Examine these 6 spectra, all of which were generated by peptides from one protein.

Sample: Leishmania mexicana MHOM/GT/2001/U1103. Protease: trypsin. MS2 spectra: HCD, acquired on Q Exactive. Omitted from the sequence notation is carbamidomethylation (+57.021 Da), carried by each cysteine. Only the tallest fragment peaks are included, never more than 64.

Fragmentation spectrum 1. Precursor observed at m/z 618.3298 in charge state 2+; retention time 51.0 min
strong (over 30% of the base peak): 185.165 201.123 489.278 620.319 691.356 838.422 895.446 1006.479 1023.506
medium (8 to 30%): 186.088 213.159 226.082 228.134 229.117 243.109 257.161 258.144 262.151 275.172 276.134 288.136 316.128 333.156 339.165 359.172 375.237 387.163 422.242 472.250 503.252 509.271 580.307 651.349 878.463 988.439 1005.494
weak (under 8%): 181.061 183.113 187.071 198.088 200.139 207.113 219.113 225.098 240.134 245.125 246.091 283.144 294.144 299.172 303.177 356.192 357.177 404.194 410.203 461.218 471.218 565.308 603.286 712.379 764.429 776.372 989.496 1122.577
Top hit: LVQGFAMNLSR [0.99]
Identified fragments:
internal-LS-H2O 183.113
a(2) 185.165
internal-QG 186.088
internal-VQ-CO 200.139
internal-LS 201.123
b(2) 213.159
internal-FA 219.113
internal-VQ 228.134
y(2)-NH3 245.125
internal-MN 246.091
y(2) 262.151
internal-GFA 276.134
internal-QGF 333.156
internal-MNL 359.172
y(3) 375.237
internal-QGFA 404.194
y(4)-NH3 472.250
y(4) 489.278
y(9)-H2O++ 503.252
y(5)-NH3 603.286
y(5) 620.319
y(6) 691.356
y(7) 838.422
y(8) 895.446
y(9)-H2O 1005.494
y(9)-NH3 1006.479
y(9) 1023.506
y(10) 1122.577

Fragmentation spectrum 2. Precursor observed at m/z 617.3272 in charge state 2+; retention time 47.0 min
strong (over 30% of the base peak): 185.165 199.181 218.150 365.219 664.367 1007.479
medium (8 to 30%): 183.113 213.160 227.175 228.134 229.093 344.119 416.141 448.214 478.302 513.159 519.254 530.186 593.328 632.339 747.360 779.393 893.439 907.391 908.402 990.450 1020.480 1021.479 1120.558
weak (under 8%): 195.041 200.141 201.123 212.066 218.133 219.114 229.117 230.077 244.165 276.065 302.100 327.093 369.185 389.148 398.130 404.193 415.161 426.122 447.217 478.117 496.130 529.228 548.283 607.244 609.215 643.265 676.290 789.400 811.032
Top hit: ILNNDADLFAK [0.99]
Identified fragments:
a(2) 199.181
y(2)-H2O 200.141
y(2)-NH3 201.123
y(2) 218.150
internal-FA 219.114
b(2) 227.175
internal-LN 228.134
internal-NN 229.093
internal-DL 229.117
internal-ND 230.077
internal-DAD 302.100
internal-NND 344.119
y(3) 365.219
internal-NDAD 416.141
y(8)++ 447.217
y(4) 478.302
y(5) 593.328
y(6) 664.367
y(7) 779.393
y(8) 893.439
y(9)-NH3 990.450
y(9) 1007.479
y(10) 1120.558

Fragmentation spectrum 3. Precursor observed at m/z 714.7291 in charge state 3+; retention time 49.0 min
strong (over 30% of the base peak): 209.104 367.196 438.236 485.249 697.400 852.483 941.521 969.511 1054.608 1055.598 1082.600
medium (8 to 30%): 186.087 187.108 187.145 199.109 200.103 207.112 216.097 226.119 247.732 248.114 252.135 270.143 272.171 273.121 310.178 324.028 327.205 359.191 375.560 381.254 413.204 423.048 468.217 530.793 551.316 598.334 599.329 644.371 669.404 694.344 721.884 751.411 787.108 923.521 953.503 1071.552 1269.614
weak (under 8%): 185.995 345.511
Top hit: RAQELVSQGIHATSIIAGYK [0.99]
Identified fragments:
internal-QG 186.087
internal-VS 187.108
internal-AQ 200.103
internal-HA 209.104
internal-SQ 216.097
internal-SQG 273.121
y(2) 310.178
y(3) 367.196
y(4) 438.236
b(4)-NH3 468.217
b(4) 485.249
y(10)++ 530.793
y(5) 551.316
b(5) 598.334
a(6) 669.404
b(6) 697.400
y(8) 852.483
y(9) 923.521
a(9) 941.521
b(9) 969.511
a(10) 1054.608
b(10) 1082.600

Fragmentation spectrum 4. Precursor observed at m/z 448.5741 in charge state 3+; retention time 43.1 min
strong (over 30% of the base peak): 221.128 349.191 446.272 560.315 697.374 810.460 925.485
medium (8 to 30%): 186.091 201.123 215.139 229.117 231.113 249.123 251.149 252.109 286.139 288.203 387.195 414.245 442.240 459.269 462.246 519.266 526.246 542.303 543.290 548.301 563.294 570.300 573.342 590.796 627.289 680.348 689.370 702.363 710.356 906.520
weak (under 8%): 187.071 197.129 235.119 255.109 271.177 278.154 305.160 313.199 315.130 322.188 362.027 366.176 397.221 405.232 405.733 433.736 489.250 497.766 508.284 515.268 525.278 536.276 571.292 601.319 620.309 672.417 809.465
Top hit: FTGLDLHNGTLR [0.99]
Identified fragments:
internal-TL-H2O 197.129
internal-LD-CO 201.123
internal-TL 215.139
a(2) 221.128
internal-LD 229.117
b(2)-H2O 231.113
b(2) 249.123
internal-LH 251.149
internal-HN 252.109
y(2)-NH3 271.177
a(3) 278.154
internal-GLD 286.139
y(2) 288.203
y(6)++ 349.191
internal-DLH 366.176
y(7)-NH3++ 397.221
y(7)++ 405.733
y(4) 446.272
y(5)-H2O 542.303
y(5)-NH3 543.290
y(10)++ 548.301
y(5) 560.315
y(6)-NH3 680.348
y(6) 697.374
y(7) 810.460
y(8) 925.485
Probable second peptide in the scan: RVGEQFTGM(ox)FR, charge 3, m/z 448.56; its peaks: b(3) 313.199, y(2) 322.188, b(4) 442.240, y(4) 526.246, b(5) 570.300, y(5) 627.289

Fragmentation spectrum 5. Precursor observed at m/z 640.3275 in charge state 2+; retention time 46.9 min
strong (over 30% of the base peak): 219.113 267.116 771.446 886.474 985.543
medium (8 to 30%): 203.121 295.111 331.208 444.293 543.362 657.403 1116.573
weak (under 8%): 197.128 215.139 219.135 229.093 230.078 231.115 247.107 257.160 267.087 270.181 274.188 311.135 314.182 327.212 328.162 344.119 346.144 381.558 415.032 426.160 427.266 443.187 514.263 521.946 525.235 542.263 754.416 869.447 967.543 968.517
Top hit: YMVDNNVLGVR [0.99]
Identified fragments:
internal-MV-CO 203.121
internal-NN 229.093
internal-DN 230.078
internal-MV 231.115
y(2)-NH3 257.160
a(2) 267.116
internal-VLG 270.181
y(2) 274.188
b(2) 295.111
y(3)-NH3 314.182
internal-NNV 328.162
y(3) 331.208
internal-DNN 344.119
internal-MVD 346.144
y(4)-NH3 427.266
internal-VDNN 443.187
y(4) 444.293
y(5) 543.362
y(6) 657.403
y(7)-NH3 754.416
y(7) 771.446
y(8)-NH3 869.447
y(8) 886.474
y(9)-NH3 968.517
y(9) 985.543
y(10) 1116.573

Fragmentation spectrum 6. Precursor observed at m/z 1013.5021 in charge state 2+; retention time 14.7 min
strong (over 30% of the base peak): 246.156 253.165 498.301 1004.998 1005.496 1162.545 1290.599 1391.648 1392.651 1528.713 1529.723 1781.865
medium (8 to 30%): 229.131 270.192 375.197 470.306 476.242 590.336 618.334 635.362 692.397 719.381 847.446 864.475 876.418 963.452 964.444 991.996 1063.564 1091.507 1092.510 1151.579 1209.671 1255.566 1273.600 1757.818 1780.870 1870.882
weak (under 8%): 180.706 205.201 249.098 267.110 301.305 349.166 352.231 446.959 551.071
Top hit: LRVEHTQAQSSGQQTEAR [0.90]
Identified fragments:
y(2)-NH3 229.131
y(2) 246.156
internal-EH-H2O 249.098
b(2)-NH3 253.165
internal-EH 267.110
b(2) 270.192
b(3)-NH3 352.231
y(3) 375.197
a(4) 470.306
y(4) 476.242
b(4) 498.301
b(5)-NH3 618.334
b(5) 635.362
b(6)-NH3 719.381
b(7)-NH3 847.446
b(7) 864.475
y(8) 876.418
y(9) 963.452
prec-NH3++ 1004.998
prec-NH3++ 13C 1005.496
b(9) 1063.564
y(10) 1091.507
y(10) 13C 1092.510
y(11) 1162.545
y(12) 1290.599
y(13) 1391.648
y(13) 13C 1392.651
y(14) 1528.713
y(14) 13C 1529.723
b(16) 1780.870

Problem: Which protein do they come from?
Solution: T-complex protein 1 subunit alpha (LMXM_31_3270, E9B3B0).

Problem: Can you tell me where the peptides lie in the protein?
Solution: RAQELVSQGIHATSIIAGYK (107-126), ILNNDADLFAK (164-174), LVQGFAMNLSR (214-224), YMVDNNVLGVR (303-313), LRVEHTQAQSSGQQTEAR (471-488), FTGLDLHNGTLR (489-500).

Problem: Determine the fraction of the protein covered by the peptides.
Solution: They cover 15% of the protein, 83 of its 546 residues.